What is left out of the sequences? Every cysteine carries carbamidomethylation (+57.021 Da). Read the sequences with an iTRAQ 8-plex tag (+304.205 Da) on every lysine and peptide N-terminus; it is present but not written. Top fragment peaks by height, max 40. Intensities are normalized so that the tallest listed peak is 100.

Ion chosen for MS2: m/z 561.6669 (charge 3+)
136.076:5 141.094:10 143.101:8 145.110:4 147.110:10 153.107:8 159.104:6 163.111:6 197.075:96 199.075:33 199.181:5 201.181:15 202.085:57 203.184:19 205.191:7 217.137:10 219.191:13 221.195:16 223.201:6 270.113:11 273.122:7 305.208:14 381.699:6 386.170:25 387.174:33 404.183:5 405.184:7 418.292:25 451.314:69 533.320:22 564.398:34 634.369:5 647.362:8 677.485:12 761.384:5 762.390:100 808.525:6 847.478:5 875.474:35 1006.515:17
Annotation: [(451.314, "y1"), (564.398, "y2"), (677.485, "y3"), (808.525, "y4"), (418.292, "b1"), (533.320, "b2"), (647.362, "b3"), (762.390, "b4"), (875.474, "b5"), (1006.515, "b6"), (847.478, "a5")]
Likeliest peptide: LDNDIMLIK [99%]
Calculated monoisotopic mass: 1681.9898 Da
Precursor mass error: -6.5 ppm
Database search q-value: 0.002
Order taken from the database: none

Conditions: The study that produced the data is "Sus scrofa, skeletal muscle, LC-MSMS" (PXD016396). Biological source: Sus scrofa domesticus. Sample conditions: run type: fraction series; strain: Duroc x Landrace x Large White crossbred; material: longissimus dorsi skeletal muscle; multiplexed diets: control (1.31% lysine), lysine deficiency (0.83% lysine), lysine rescue, pooled reference; fraction: 14. The peptides result from digestion with trypsin. Spectra from Orbitrap Fusion, fragmentation method HCD.